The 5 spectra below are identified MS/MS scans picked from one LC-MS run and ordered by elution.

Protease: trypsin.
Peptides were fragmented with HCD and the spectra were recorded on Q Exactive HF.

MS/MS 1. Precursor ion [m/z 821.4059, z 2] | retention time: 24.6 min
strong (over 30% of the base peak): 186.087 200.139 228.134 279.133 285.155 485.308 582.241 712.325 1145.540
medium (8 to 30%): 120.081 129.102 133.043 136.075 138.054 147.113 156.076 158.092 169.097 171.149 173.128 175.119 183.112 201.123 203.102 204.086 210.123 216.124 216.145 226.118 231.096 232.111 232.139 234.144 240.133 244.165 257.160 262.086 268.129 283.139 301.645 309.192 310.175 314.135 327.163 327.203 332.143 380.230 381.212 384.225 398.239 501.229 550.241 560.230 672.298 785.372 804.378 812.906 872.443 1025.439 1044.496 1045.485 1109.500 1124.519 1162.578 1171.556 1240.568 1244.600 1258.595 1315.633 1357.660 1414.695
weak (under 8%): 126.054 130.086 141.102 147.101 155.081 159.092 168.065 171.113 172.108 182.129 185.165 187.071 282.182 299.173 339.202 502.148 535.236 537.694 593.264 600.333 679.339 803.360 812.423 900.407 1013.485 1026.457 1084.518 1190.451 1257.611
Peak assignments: 129.10 = y1-H2O; 130.09 = y1-NH3; 147.11 = y1; 158.09 = a2; 186.09 = b2; 234.14 = y2; 257.16 = a3; 268.13 = b3-NH3; 285.16 = b3; 332.14 = y3-NH3; 384.23 = b4; 535.24 = y5; 672.30 = y6; 679.34 = y13++; 785.37 = y7; 812.91 = precursor-NH3++; 900.41 = y8; 1013.49 = y9; 1084.52 = y10; 1171.56 = y11; 1240.57 = y12-H2O; 1258.60 = y12; 1357.66 = y13
Call: NAVVSSAIDLHGEN(deam)SK
Conf.: 95%
Could also be: none in contention
Formula: C68H112N20O27
Backbone bonds with an ion: 12 of 15

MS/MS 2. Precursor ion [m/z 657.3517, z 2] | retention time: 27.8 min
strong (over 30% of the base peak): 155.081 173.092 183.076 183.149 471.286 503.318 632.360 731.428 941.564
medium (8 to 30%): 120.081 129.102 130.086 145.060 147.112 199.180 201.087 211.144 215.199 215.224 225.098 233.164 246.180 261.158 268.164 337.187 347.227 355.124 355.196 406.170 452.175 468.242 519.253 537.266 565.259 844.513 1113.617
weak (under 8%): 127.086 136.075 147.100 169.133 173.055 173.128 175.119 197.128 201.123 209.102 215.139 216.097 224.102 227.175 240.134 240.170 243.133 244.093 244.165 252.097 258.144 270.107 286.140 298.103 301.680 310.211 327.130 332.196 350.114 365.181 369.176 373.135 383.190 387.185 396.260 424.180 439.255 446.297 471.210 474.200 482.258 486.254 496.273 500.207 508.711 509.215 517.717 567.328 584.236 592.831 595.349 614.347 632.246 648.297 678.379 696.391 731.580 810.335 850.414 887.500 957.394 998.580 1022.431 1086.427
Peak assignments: 127.09 = internal-GP-CO; 129.10 = y1-H2O; 130.09 = y1-NH3; 145.06 = internal-N(deam)G-CO; 147.11 = y1; 155.08 = internal-GP; 173.06 = internal-N(deam)G; 173.09 = a2; 173.13 = internal-VT-CO; 183.08 = b2-H2O; 183.15 = internal-PI-CO; 201.09 = b2; 201.12 = internal-VT; 211.14 = internal-PI; 240.13 = internal-GVT-H2O; 244.09 = internal-AN(deam)G; 246.18 = y2; 258.14 = internal-GVT; 268.16 = internal-GPI; 270.11 = internal-N(deam)GP; 286.14 = internal-VEG; 298.10 = b3-H2O; 310.21 = internal-PIV; 347.23 = y3; 355.12 = b4-H2O; 373.14 = b4; 383.19 = internal-N(deam)GPI; 387.19 = internal-EGVT; 439.26 = internal-PIVE; 446.30 = y4; 452.18 = b5-H2O; 471.29 = y9++; 496.27 = internal-PIVEG; 503.32 = y5; 565.26 = b6-H2O; 592.83 = y12++; 614.35 = y6-H2O; 632.36 = y6; 731.43 = y7; 844.51 = y8; 941.56 = y9; 998.58 = y10; 1113.62 = y11
Call: EAN(deam)GPIVEGVTVK
Conf.: 99%
Could also be: none in contention
Formula: C57H96N14O21
Backbone bonds with an ion: 12 of 12

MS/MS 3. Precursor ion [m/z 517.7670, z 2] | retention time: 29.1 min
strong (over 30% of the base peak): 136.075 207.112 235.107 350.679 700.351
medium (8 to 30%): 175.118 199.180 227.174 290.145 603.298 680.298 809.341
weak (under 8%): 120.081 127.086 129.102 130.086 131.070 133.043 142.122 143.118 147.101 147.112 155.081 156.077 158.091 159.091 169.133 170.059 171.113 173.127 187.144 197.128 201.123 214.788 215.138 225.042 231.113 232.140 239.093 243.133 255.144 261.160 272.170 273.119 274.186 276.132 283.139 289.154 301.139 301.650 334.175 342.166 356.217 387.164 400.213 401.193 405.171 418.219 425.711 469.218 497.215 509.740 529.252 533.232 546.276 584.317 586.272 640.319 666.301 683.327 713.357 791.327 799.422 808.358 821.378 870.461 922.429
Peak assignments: 127.09 = internal-PG-CO; 136.08 = imm. Y; 143.12 = internal-AV-CO; 155.08 = internal-PG; 158.09 = y1-NH3; 159.09 = imm. W; 169.13 = internal-VP-CO; 171.11 = internal-AV; 175.12 = y1; 197.13 = internal-VP; 207.11 = a2; 232.14 = y2; 235.11 = b2; 283.14 = internal-PGQ; 334.18 = b3; 342.17 = y6-NH3++; 350.68 = y6++; 400.21 = y7++; 401.19 = y3-NH3; 418.22 = y3; 469.22 = internal-PGQW; 529.25 = y4-NH3; 546.28 = y4; 586.27 = y5-NH3; 603.30 = y5; 683.33 = y6-NH3; 700.35 = y6; 799.42 = y7; 870.46 = y8
Call: YAVPGQWGR as its M+1 isotope
Conf.: 99%
Could also be: none in contention
Formula: C48H68N14O12
Backbone bonds with an ion: 8 of 8

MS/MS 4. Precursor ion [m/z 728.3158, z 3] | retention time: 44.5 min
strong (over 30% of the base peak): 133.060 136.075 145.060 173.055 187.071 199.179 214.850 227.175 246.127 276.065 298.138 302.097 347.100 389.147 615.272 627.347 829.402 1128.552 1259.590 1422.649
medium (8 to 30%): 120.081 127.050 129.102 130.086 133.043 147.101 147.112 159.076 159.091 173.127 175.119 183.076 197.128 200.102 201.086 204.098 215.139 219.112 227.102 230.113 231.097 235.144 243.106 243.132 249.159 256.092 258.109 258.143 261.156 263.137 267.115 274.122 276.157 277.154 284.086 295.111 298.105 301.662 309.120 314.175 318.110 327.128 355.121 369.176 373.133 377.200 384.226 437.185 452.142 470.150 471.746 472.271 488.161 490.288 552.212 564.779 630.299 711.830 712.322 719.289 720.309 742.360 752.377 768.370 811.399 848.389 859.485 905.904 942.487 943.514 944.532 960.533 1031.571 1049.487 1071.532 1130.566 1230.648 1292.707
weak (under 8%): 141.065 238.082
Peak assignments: 129.10 = y1-H2O; 130.09 = y1-NH3; 133.04 = imm. C(cam); 136.08 = imm. Y; 145.06 = a2; 147.11 = y1; 159.08 = internal-GE-CO; 173.06 = b2; 183.08 = internal-EA-H2O; 187.07 = internal-GE; 197.13 = internal-LT-H2O; 201.09 = internal-EA; 215.14 = internal-LT; 231.10 = internal-TE; 243.13 = internal-EI; 246.13 = internal-C(cam)L-CO; 249.16 = internal-LY-CO; 258.11 = internal-GEA; 258.14 = y2-H2O; 267.12 = internal-YM-CO; 274.12 = internal-C(cam)L; 276.07 = internal-DC(cam); 276.16 = y2; 277.15 = internal-LY; 284.09 = b3-H2O; 295.11 = internal-YM; 302.10 = b3; 314.18 = y5++; 318.11 = internal-MGE; 347.10 = internal-ADC(cam); 355.12 = b4-H2O; 373.13 = b4; 377.20 = y3; 389.15 = internal-DC(cam)L; 437.19 = internal-C(cam)LY; 470.15 = b5-H2O; 471.75 = y8++; 472.27 = y4-H2O; 488.16 = b5; 490.29 = y4; 552.21 = internal-DC(cam)LY; 564.78 = y10++; 627.35 = y5; 630.30 = y11++; 711.83 = y12++; 768.37 = y13++; 811.40 = y7-H2O; 829.40 = y7; 848.39 = y14++; 905.90 = y15++; 942.49 = y8; 1071.53 = y9; 1128.55 = y10; 1259.59 = y11; 1422.65 = y12
Call: N(deam)GEADC(cam)LYMGEISDHLTEK
Conf.: 98%
Could also be: none in contention
Formula: C90H139N23O36S2
Backbone bonds with an ion: 16 of 18

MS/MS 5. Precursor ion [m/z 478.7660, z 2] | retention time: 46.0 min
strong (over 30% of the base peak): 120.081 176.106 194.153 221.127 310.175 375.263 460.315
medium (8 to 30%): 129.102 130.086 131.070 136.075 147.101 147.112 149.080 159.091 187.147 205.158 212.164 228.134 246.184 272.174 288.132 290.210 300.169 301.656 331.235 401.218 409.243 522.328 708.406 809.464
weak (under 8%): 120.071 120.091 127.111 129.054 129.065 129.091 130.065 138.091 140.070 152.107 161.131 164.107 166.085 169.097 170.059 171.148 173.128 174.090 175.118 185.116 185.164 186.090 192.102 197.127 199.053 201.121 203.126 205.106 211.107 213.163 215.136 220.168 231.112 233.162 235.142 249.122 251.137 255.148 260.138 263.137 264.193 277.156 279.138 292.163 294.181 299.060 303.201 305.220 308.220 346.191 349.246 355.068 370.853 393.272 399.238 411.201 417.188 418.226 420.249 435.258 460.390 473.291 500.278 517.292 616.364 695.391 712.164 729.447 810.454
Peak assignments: 120.08 = imm. F; 129.10 = y1-H2O; 130.09 = y1-NH3; 136.08 = imm. Y; 147.11 = y1; 159.09 = imm. W; 221.13 = a2; 231.11 = b2-H2O; 249.12 = b2; 292.16 = y2-H2O; 310.18 = y2; 346.19 = y5-NH3++; 399.24 = internal-WLV; 401.22 = internal-TWL; 409.24 = y3; 417.19 = b3-H2O; 522.33 = y4; 708.41 = y5
Call: FTWLVYK
Conf.: 99%
Could also be: none in contention
Formula: C50H69N9O10
Backbone bonds with an ion: 5 of 6
Cleavage: one end was not made by the enzyme